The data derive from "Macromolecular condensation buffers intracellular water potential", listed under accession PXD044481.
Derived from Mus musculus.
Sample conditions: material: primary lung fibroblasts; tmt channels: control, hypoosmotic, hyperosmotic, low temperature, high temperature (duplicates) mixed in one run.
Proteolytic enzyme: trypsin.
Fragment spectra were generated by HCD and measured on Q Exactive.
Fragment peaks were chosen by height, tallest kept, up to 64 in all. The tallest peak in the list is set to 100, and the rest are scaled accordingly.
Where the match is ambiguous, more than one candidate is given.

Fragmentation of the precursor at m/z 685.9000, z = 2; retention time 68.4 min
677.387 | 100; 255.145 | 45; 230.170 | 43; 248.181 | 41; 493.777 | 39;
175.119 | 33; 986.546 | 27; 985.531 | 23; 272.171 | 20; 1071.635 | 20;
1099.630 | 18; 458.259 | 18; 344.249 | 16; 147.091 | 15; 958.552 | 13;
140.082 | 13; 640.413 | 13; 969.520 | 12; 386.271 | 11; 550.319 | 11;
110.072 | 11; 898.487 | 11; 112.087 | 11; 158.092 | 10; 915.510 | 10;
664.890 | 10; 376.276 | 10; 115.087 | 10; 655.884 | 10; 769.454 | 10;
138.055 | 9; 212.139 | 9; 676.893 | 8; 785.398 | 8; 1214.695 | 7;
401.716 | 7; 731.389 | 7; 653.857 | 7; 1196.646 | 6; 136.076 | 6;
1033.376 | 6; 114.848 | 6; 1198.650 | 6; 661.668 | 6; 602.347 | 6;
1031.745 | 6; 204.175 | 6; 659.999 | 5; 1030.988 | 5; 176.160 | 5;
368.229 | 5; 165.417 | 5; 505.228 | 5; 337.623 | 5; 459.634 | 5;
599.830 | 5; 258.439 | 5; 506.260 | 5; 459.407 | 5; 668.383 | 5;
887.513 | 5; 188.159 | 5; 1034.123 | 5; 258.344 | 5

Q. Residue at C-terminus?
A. Arginine (R)

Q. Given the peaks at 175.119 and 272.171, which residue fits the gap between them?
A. The observed gap, 97.052, agrees with the residue mass of proline (P), 97.053.

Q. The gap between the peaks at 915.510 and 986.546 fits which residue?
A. Observed 71.036, residue mass 71.037, matched to alanine (A).

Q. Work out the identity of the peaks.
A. 677.387 parent-NH3++, 255.145 y2-NH3+, 230.170 cleaved tag, 493.777 b7++, 175.119 y1+, 986.546 b7+, 985.531 y9+, 272.171 y2+, 1071.635 a8+, 1099.630 b8+, 458.259 b6++, 958.552 a7+, 640.413 y6+, 969.520 b7-NH3+, 386.271 b1+, 550.319 b8++, 112.087 immonium R-NH3, 158.092 y1-NH3+, 915.510 b6+, 769.454 y7+, 676.893 parent-H2O++, 785.398 b5-NH3+, 401.716 b5++, 731.389 b4+, 602.347 b3+, 368.229 y3-NH3+, 887.513 a6+

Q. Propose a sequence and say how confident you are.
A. [TMT6plex]-RSEEALALPR
Conf.: 99%

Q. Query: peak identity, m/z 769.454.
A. For m/z 769.454, the assignment is y7+: the last 7 residues (EALALPR), charge 1+.

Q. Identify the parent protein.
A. Bifunctional epoxide hydrolase 2 (Ephx2, P34914), residues 25 to 34.